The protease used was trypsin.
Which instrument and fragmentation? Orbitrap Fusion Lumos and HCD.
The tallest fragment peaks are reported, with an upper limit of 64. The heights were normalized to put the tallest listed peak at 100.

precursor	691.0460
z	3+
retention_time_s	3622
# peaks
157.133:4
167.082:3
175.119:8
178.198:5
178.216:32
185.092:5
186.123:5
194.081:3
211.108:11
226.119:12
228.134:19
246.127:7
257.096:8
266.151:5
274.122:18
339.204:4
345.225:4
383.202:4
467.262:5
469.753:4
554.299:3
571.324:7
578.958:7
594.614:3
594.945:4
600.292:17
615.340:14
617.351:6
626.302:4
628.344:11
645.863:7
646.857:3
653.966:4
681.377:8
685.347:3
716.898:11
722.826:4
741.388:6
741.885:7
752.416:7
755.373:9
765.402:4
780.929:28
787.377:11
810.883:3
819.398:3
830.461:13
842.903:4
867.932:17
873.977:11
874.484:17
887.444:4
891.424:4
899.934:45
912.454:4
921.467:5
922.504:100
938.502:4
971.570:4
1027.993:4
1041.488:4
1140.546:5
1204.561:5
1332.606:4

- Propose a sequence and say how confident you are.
  VQPSVGAAAGPVVPPC[Carbamidomethyl]PGRVR
Confidence: high

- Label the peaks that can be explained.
  175.119 = y1, 211.108 = b2-17, 226.119 = int AGP, 228.134 = b2, 469.753 = y8^2, 615.340 = y19^3, 617.351 = y11^2, 645.863 = y12^2, 681.377 = y13^2, 716.898 = y14^2, 752.416 = y15^2, 780.929 = y16^2, 830.461 = y17^2, 873.977 = y18^2, 874.484 = y18^2+i, 921.467 = y8-17, 922.504 = y19^2, 938.502 = y8